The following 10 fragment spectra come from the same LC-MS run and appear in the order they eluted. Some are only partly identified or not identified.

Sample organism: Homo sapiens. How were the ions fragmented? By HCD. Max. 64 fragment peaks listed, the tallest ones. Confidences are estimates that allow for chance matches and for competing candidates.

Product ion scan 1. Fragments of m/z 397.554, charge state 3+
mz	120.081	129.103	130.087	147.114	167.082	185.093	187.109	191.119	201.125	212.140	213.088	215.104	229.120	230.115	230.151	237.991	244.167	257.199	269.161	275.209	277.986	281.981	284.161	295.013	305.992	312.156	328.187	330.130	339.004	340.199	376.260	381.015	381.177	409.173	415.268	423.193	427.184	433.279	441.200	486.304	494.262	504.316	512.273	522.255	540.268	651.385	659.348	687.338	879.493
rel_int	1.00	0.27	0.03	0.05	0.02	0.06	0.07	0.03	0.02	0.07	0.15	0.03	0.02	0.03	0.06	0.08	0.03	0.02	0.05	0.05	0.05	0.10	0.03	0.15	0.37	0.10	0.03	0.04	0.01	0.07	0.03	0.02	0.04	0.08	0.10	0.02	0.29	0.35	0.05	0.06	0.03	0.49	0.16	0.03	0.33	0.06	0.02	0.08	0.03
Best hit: PDVDLFAGTKK
Posterior probability: 99%
Peak labels:
y1	147.114
y2	275.209
y3	376.260
y4	433.279
y5	504.316
y6	651.385
y8	879.493
b2	213.088
b3	312.156
b4	427.184
b5	540.268
b6	687.338
y1-H2O	129.103
y1-NH3	130.087
y2-H2O	257.199
y4-H2O	415.268
y5-H2O	486.304
b4-H2O	409.173
b5-H2O	522.255
a2	185.093
a3	284.161
a5	512.273
internal DV-CO	187.109
internal DL-CO	201.125
internal TK-H2O	212.140
internal DV	215.104
internal DL	229.120
internal AGT	230.115
internal TK	230.151
internal VDL	328.187
internal DVD	330.130
immonium F	120.081

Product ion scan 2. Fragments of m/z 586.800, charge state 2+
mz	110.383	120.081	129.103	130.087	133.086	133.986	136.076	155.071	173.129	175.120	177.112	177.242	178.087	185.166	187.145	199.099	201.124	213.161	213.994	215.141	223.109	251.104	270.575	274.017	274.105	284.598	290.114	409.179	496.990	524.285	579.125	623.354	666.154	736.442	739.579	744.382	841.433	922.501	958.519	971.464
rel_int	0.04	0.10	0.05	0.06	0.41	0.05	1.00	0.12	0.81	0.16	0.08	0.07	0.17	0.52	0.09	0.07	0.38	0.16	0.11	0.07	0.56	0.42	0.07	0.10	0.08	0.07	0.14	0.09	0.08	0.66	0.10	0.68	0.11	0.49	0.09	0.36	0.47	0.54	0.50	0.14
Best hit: YSGELVSYVR
Posterior probability: 99%
Peak labels:
y1	175.120
y4	524.285
y5	623.354
y6	736.442
y8	922.501
b2	251.104
b3-H2O	290.114
a2	223.109
internal LV-CO	185.166
internal LV	213.161
internal SGE	274.105
immonium Y	136.076

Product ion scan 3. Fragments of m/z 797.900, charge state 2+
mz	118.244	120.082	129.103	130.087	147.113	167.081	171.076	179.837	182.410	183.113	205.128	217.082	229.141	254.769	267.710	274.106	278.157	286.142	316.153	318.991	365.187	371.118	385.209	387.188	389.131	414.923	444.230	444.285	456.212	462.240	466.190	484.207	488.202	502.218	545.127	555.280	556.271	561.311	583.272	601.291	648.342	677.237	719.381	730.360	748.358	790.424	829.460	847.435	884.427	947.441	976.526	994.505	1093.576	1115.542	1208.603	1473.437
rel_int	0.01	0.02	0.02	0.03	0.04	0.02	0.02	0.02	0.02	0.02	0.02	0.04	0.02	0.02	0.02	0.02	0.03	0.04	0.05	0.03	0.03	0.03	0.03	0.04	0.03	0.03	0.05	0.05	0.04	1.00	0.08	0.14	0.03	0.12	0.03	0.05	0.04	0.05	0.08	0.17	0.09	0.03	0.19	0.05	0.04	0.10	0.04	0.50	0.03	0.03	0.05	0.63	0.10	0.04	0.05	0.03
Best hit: LGDTDVFGAASVPSMK
Posterior probability: 90%
Peak labels:
y1	147.113
y2	278.157
y3	365.187
y4	462.240
y5	561.311
y6	648.342
y7	719.381
y8	790.424
y9	847.435
y10	994.505
y11	1093.576
y12	1208.603
b3	286.142
b4	387.188
b5	502.218
b6	601.291
b7	748.358
b10	947.441
y1-H2O	129.103
y1-NH3	130.087
y4-H2O	444.230
b5-H2O	484.207
b6-H2O	583.272
b12-H2O	1115.542
internal DT	217.082
internal GDT	274.106
internal TDV	316.153
internal GDTD	389.131
immonium F	120.082

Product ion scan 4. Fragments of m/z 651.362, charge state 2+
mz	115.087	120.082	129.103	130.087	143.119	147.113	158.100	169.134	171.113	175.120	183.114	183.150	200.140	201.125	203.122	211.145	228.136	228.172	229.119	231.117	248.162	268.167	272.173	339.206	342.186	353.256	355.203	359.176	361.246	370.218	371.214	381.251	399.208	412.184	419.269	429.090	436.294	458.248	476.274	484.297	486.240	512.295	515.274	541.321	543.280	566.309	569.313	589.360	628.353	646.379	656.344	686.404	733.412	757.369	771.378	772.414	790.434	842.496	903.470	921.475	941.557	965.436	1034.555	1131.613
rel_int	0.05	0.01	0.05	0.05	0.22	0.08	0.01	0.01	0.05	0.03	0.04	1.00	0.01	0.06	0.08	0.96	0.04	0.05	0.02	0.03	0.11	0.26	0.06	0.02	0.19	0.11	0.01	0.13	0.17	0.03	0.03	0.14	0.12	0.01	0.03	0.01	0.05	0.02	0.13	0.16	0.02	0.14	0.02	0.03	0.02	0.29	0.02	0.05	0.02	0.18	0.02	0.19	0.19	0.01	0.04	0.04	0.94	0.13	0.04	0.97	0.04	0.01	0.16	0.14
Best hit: GLPLMGSGIDLTK
Posterior probability: 99%
Peak labels:
y1	147.113
y2	248.162
y3	361.246
y4	476.274
y5	589.360
y6	646.379
y7	733.412
y8	790.434
y9	921.475
y10	1034.555
y11	1131.613
y11²⁺	566.309
b2	171.113
b3	268.167
b4	381.251
b5	512.295
b6	569.313
b7	656.344
y1-H2O	129.103
y1-NH3	130.087
y9-H2O	903.470
a2	143.119
a4	353.256
a5	484.297
a6	541.321
a7	628.353
internal LP-CO	183.150
internal ID-CO	201.125
internal LP	211.145
internal ID	229.119
internal PLM	342.186
internal PLMG	399.208
internal PLMGS	486.240

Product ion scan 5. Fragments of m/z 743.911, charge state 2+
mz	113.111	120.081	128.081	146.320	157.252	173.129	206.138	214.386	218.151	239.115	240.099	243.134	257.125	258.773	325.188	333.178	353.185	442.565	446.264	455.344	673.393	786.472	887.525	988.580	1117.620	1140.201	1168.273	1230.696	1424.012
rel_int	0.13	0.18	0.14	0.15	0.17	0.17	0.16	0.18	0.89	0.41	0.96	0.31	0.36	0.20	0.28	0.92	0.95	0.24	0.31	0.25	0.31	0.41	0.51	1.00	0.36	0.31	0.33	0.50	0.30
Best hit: QQIETTLNILDAK
Posterior probability: 99%
Peak labels:
y2	218.151
y3	333.178
y4	446.264
y6	673.393
y7	786.472
y8	887.525
y9	988.580
y10	1117.620
y11	1230.696
b2	257.125
b2-H2O	239.115
b2-NH3	240.099
b3-NH3	353.185
internal IE	243.134

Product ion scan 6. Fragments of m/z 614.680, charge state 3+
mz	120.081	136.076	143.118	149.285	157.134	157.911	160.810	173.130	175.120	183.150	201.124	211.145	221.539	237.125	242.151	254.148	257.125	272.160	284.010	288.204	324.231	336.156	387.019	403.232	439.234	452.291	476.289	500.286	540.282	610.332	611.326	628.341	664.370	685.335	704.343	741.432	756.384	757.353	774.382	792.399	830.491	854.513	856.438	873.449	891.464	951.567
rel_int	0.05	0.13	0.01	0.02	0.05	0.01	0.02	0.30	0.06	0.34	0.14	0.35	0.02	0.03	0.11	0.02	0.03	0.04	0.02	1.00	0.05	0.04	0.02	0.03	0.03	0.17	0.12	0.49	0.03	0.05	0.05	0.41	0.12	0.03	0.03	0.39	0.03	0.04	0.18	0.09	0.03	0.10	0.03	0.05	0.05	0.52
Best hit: SLAGQTYAVPLIQPDLR
Posterior probability: 99%
Peak labels:
y1	175.120
y2	288.204
y3	403.232
y4	500.286
y5	628.341
y6	741.432
y7	854.513
y8	951.567
y8²⁺	476.289
b2	201.124
b3	272.160
b8	792.399
b9	891.464
y5-H2O	610.332
y5-NH3	611.326
b3-H2O	254.148
b5-H2O	439.234
b6-H2O	540.282
b8-H2O	774.382
b9-H2O	873.449
a2	173.130
internal PL-CO	183.150
internal PL	211.145
internal IQ	242.151
internal AGQ	257.125
internal PLI	324.231
internal TYA	336.156
internal PLIQ	452.291
internal PLIQPD	664.370
immonium Y	136.076

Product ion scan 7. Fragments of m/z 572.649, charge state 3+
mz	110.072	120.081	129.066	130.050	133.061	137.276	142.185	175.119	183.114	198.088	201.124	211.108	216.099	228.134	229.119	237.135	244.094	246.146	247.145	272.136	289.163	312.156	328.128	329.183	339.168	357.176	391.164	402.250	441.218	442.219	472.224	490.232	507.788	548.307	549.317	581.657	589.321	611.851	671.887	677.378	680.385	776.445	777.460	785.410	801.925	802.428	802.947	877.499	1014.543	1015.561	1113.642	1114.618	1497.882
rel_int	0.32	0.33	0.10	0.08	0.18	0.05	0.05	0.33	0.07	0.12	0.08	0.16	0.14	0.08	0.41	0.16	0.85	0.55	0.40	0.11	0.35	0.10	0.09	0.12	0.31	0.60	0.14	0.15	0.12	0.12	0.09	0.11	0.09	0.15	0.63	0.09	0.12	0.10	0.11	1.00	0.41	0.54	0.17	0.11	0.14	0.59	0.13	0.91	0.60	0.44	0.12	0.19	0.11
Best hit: LN[Deamidated]QFVVHTVQFLNR
Posterior probability: 65%
Could also be: LNQ[Deamidated]FVVHTVQFLNR (prob. 35%)
These differ only in where the modification sits.
Peak labels (top candidate):
y1	175.119
y2	289.163
y3	402.250
y4	549.317
y5	677.378
y6	776.445
y7	877.499
y8	1014.543
y11²⁺	680.385
y13²⁺	801.925
b2	229.119
b3	357.176
y2-NH3	272.136
y9-H2O²⁺	548.307
b2-H2O	211.108
b3-H2O	339.168
a2	201.124
a3	329.183
internal N[Deamidated]Q-CO	216.099
internal VQ	228.134
internal VH	237.135
internal N[Deamidated]Q	244.094
internal FV	247.145
internal N[Deamidated]QF	391.164
internal N[Deamidated]QFV	490.232
immonium H	110.072
immonium F	120.081

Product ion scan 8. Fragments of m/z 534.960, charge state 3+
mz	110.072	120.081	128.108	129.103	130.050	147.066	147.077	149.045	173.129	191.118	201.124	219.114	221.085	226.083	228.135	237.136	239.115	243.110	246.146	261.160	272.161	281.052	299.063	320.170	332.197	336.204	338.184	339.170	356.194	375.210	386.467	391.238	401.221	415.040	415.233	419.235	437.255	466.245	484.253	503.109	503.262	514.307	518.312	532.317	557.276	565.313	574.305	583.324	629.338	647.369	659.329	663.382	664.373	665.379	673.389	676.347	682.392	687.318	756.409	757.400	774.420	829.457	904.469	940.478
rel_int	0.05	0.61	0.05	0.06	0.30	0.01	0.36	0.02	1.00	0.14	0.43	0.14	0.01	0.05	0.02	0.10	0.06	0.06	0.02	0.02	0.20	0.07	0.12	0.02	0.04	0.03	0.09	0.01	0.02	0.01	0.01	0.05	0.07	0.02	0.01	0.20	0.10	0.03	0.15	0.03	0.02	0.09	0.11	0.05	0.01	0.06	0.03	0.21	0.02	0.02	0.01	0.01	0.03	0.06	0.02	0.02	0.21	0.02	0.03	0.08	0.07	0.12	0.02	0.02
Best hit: TVAFLNQFVVHTVQ
Posterior probability: 99%
Peak labels:
y1	147.077
y2	246.146
y4	484.253
y5	583.324
y6	682.392
y7	829.457
y7²⁺	415.233
b2	201.124
b3	272.161
b4	419.235
b5	532.317
b7	774.420
y1-NH3	130.050
y2-H2O	228.135
y4-H2O	466.245
y5-H2O	565.313
y6-H2O	664.373
b4-H2O	401.221
b5-H2O	514.307
b6-NH3	629.338
b7-H2O	756.409
b7-NH3	757.400
b8-NH3	904.469
a2	173.129
a4	391.238
internal AF-CO	191.118
internal AF	219.114
internal VH	237.136
internal HT	239.115
internal NQ	243.110
internal FL	261.160
internal AFL	332.197
internal VVH	336.204
internal VHT	338.184
internal LNQ	356.194
internal VVHT	437.255
internal FLNQ	503.262
immonium H	110.072
immonium F	120.081

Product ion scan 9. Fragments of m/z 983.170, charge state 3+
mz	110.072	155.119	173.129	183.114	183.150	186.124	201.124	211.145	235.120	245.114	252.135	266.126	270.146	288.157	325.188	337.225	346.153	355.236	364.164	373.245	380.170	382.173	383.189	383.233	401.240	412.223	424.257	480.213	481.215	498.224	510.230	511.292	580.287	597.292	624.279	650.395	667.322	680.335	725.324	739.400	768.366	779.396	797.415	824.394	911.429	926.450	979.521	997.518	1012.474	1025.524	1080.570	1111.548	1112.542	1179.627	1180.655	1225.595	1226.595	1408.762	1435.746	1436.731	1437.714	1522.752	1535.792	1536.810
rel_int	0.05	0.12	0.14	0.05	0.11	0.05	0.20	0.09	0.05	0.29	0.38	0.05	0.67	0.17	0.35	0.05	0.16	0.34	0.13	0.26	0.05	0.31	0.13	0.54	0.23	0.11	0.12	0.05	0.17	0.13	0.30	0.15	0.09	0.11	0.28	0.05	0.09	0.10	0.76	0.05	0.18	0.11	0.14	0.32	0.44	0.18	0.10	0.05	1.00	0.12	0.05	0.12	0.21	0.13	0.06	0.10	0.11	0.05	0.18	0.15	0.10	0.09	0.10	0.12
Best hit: LSSIPGLDDVTVEVSPLNVTSVTNGAHPE
Posterior probability: 99%
Peak labels:
y2	245.114
y3	382.173
y5	510.230
y6	624.279
y7	725.324
y8	824.394
y9	911.429
y10	1012.474
y11	1111.548
y12	1225.595
y14	1435.746
y15	1522.752
y20²⁺	1025.524
b2	201.124
b3	288.157
b4	401.240
b10	997.518
y3-H2O	364.164
y10-NH3²⁺	498.224
b2-H2O	183.114
b3-H2O	270.146
b4-H2O	383.233
b7-H2O	650.395
b10-H2O	979.521
b11-H2O	1080.570
b12-H2O	1179.627
a2	173.129
a4	373.245
internal IP-CO	183.150
internal IP	211.145
internal HP	235.120
internal GAH	266.126
internal PLN	325.188
internal NGAH	380.170
internal SPLN	412.223
internal PLNV	424.257
internal PGLDDV	597.292
immonium H	110.072
y12 iso1	1226.595

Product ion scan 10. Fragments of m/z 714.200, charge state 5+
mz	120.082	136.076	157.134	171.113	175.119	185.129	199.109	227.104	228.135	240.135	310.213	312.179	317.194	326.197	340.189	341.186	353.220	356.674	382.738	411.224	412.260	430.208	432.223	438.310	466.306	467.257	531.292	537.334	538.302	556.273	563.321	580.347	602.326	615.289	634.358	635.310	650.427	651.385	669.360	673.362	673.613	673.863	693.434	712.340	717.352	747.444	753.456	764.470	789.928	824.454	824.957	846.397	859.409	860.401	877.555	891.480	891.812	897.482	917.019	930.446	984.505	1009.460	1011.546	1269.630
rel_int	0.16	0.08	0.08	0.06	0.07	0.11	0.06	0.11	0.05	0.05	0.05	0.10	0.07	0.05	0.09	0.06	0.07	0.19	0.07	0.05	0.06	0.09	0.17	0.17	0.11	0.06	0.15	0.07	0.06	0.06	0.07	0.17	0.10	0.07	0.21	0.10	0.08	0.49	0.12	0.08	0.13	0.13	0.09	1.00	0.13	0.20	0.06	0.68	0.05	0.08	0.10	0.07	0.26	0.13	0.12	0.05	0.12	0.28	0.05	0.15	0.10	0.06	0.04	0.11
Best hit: LAINPAALLPTAASQISEVKPVLPELAFPSSEHR
Posterior probability: 90%
Peak labels:
y1	175.119
y2	312.179
y5	615.289
y6	712.340
y6²⁺	356.674
y7	859.409
y7²⁺	430.208
y8	930.446
y11	1269.630
y14²⁺	789.928
y18²⁺	1011.546
y25³⁺	897.482
b2	185.129
b4	412.260
b6	580.347
b7	651.385
b8	764.470
b9	877.555
b6-NH3	563.321
b7-NH3	634.358
b8-NH3	747.444
a2	157.134
internal PT-CO	171.113
internal PT	199.109
internal PE	227.104
internal IN	228.135
internal PAA	240.135
internal PVL	310.213
internal LPE	340.189
internal PTAA	341.186
internal PAAL	353.220
internal PELA	411.224
internal KPVL	438.310
internal PAALL	466.306
internal PTAASQ	556.273
immonium F	120.082